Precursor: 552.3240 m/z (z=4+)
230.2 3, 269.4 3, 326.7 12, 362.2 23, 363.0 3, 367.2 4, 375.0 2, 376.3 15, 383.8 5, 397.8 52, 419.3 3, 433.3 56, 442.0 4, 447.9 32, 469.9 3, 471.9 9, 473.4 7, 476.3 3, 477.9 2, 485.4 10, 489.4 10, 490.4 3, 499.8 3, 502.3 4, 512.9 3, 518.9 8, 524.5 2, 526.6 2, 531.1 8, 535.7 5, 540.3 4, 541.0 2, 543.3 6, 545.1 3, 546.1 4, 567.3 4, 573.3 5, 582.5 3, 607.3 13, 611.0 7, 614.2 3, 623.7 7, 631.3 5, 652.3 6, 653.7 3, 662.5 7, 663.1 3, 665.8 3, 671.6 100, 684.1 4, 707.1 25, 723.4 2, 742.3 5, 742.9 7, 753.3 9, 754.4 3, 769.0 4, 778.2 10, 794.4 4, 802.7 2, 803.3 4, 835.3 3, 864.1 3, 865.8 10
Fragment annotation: 376.3: y1+ +K(tmt); 489.4: y2+ +L; 753.3: y4+ +TY; 671.6: y9++; 707.1: y10++ +A; 471.9: y10+++; 367.2: b1+ +(tmt)-H; 723.4: b5+; 362.2: b5++; 794.4: b6+ +A; 397.8: b6++; 433.3: b7++ +A; 485.4: b12+++; 326.7: b4++ or y3++; 447.9: b11+++ or y9+++; 518.9: y12+++ or b13+++; 778.2: y12++ or b13++; 490.4: y2+ 13C; 754.4: y4+ 13C
Sequences that fit:
1) (tmt)-HLGDAAAPIQHLTYLK(tmt)	0.99
Monoisotopic mass: 2205.2676 Da | Precursor error: -0.3 ppm | Intensity explained: 66% | Bonds covered: 7 of 15 | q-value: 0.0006 | Source protein: Thiol-disulfide oxidoreductase ResA (PAPYR_6216, A0ABQ8UIR7) | Position in protein: 121-136 | Protein's organism: Paratrimastix pyriformis

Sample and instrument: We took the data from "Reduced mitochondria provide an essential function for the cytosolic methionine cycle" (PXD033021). Source organism: Paratrimastix pyriformis. Recorded for this sample: material: cells; tmt channels: differential centrifugation subcellular fractions (LOPIT). Proteins were digested with trypsin. Instrument used: Orbitrap Fusion. Fragmentation used: CID. Fragment m/z values are accurate only to about 0.5.